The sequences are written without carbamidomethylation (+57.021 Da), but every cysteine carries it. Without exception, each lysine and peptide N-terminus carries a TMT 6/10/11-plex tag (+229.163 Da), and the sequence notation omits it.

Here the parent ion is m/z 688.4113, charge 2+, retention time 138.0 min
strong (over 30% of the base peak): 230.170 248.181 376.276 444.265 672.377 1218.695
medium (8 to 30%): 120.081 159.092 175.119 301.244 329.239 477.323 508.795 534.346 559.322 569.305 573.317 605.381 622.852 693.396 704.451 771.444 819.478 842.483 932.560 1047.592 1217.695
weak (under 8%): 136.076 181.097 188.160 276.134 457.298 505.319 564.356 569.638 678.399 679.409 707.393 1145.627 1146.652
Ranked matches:
#1 VDLDVAGTK, 0.99
Mods: only the fixed ones | Monoisotopic mass: 1374.8124 Da | Matched intensity: 59%
Annotated peaks: [(230.170, "intact tag"), (672.377, "b(4)"), (444.265, "b(2)"), (376.276, "y(1)"), (704.451, "y(5)"), (605.381, "y(4)"), (534.346, "y(3)"), (301.244, "a(1)"), (477.323, "y(2)"), (932.560, "y(7)"), (842.483, "b(6)"), (329.239, "b(1)"), (771.444, "b(5)"), (1047.592, "y(8)"), (819.478, "y(6)"), (679.409, "precursor-H2O++")]

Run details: Sample from Homo sapiens. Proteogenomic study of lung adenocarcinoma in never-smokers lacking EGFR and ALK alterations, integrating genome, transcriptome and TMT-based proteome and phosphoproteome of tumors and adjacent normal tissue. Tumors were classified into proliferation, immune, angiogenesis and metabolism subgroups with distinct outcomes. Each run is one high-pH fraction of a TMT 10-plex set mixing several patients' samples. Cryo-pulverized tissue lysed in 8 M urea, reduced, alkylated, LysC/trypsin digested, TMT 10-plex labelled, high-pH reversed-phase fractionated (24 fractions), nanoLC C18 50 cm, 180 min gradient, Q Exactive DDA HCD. The protein sample was treated with trypsin for digestion. Spectra from Q Exactive, fragmentation method HCD.